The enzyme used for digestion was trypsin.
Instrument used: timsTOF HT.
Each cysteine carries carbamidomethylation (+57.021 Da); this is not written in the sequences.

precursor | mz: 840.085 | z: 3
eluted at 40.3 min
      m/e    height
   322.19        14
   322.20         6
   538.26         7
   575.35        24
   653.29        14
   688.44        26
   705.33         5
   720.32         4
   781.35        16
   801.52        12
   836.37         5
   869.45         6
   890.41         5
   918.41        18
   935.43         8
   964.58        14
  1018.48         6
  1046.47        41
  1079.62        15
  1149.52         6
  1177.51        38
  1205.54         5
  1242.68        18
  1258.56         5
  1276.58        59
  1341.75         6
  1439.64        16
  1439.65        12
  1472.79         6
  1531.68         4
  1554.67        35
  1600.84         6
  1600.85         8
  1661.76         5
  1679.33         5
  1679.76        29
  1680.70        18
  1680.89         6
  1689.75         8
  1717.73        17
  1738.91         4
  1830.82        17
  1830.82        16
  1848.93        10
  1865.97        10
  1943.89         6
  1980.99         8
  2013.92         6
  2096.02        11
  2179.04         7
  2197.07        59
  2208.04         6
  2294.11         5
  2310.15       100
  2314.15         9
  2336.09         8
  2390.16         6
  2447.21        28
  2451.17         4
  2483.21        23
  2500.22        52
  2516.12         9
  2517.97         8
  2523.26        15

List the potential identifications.
AHLTDDQHQMVYDYLISVNKK
Probability correct: 99%

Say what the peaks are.
y19+ at 2310.15, y18+ at 2197.07, b11+ at 1276.58, b9+ at 1046.47, b10+ at 1177.51, b13+ at 1554.67, y20+ at 2447.21, y6+ at 688.44, y5+ at 575.35, y10+ at 1242.68, b8+ at 918.41, b14+ at 1717.73, b15+ at 1830.82, b12+ at 1439.64, b7+ at 781.35, y9+ at 1079.62, b3+ at 322.19, y8+ at 964.58, b6+ at 653.29, y7+ at 801.52, y17+ at 2096.02, y15+ at 1865.97, y15-NH3+ at 1848.93, y16+ at 1980.99, y18-H2O+ at 2179.04, b5+ at 538.26, a9+ at 1018.48, y13+ at 1600.84, y11+ at 1341.75, a10+ at 1149.52, b16+ at 1943.89, y14++ at 869.45, b17-NH3+ at 2013.92, y12+ at 1472.79, b11-H2O+ at 1258.56, a8+ at 890.41, b12++ at 720.32